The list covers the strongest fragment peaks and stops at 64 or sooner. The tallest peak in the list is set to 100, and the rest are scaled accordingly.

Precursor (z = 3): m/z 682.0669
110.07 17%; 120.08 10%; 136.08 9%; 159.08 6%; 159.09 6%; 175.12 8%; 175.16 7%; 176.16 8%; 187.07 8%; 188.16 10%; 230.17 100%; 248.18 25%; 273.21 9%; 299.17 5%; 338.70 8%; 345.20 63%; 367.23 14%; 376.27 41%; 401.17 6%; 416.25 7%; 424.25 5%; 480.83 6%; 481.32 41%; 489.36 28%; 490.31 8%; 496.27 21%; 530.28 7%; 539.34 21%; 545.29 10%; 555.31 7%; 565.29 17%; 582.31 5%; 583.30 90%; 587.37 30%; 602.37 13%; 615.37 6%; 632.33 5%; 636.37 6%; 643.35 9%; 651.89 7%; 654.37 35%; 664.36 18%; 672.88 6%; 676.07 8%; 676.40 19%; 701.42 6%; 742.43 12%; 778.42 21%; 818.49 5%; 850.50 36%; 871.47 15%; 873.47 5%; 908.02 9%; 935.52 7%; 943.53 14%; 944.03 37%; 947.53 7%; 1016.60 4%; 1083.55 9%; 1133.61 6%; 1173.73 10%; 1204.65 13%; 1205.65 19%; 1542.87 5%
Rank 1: (tmt)-N(deam)GQLVEPDK(tmt)DLK(tmt) (99%)
Molecular formula: C82[13C]12H157N18[15N]3O28
Monoisotopic mass: 2043.1821 Da
Mass error: -1.6 ppm
Share of listed intensity explained: 44%
Bonds covered: 8 of 11
Protein: Zinc finger CCCH-type containing 7B (A0A8V0YJ04)
Taxon: Gallus gallus
Residues the ladder does not order: G2-Q3, P7-D8, K9-D10
What each peak is:
376.27 y1
489.36 y2
481.32 y4^2+
1173.73 y6
587.37 y6^2+
651.89 y7^2+
701.42 y8^2+
850.50 y11^2+
345.20 b1
530.28 b3
742.43 b5
871.47 b6
1083.55 b8
778.42 b10^2+
676.07 precursor-H2O^3+
676.40 precursor-NH3^3+
299.17 int GQL
230.17 cleaved tag

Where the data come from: Species: Gallus gallus. The sample: strain: specific-pathogen-free chicken; material: bursa of Fabricius; fraction: 5. Protein digestion was performed with trypsin. Instrument: Q Exactive Plus; fragmentation: HCD.